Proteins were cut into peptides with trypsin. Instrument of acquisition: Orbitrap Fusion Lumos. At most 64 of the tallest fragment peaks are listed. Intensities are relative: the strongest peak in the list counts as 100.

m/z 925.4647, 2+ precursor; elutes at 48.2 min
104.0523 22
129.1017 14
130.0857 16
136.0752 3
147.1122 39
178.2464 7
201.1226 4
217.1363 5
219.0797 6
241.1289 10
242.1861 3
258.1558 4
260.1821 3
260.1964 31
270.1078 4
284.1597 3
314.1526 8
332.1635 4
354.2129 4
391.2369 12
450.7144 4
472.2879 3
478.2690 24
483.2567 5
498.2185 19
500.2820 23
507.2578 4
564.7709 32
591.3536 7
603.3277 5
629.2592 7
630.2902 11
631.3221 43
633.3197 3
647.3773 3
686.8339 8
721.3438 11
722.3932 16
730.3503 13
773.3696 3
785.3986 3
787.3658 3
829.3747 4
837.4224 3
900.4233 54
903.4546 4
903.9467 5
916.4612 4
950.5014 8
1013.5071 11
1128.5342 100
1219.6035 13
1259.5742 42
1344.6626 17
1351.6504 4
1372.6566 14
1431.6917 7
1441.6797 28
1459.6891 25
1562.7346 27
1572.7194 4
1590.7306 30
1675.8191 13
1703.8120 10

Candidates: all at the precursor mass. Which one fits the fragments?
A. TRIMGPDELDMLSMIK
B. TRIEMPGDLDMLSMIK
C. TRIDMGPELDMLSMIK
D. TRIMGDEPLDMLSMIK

TRIEMPGDLDMLSMIK, listed as B. Number of matched b and y ions: 23 for A, 27 for B, 23 for C and 23 for D.

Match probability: 0.99
Marked peaks:
y1	147.1122
y2	260.1964
y3	391.2369
y4	478.2690
y5	591.3536
y6	722.3932
y7	837.4224
y8	950.5014
y11	1219.6035
b2	258.1558
b4	500.2820
b5	631.3221
b7	785.3986
b8	900.4233
b8^2+	450.7144
b9	1013.5071
b9^2+	507.2578
b10	1128.5342
b10^2+	564.7709
b11	1259.5742
b11^2+	630.2902
b12	1372.6566
b12^2+	686.8339
b13	1459.6891
b13^2+	730.3503
b14	1590.7306
b15	1703.8120
y1-H2O	129.1017
y1-NH3	130.0857
y2-H2O	242.1861
b2-NH3	241.1289
b3-NH3	354.2129
b4-NH3	483.2567
b13-H2O	1441.6797
b13-H2O^2+	721.3438
b14-H2O	1572.7194
a4	472.2879
a5	603.3277
a12	1344.6626
a13	1431.6917
a14	1562.7346
a15	1675.8191
precursor-H2O^2+	916.4612
internal LS	201.1226
internal SM	219.0797
internal PGD	270.1078
internal MLS-H2O	314.1526
internal MLS	332.1635
internal PGDLD	498.2185
internal PGDLDM	629.2592
imm M	104.0523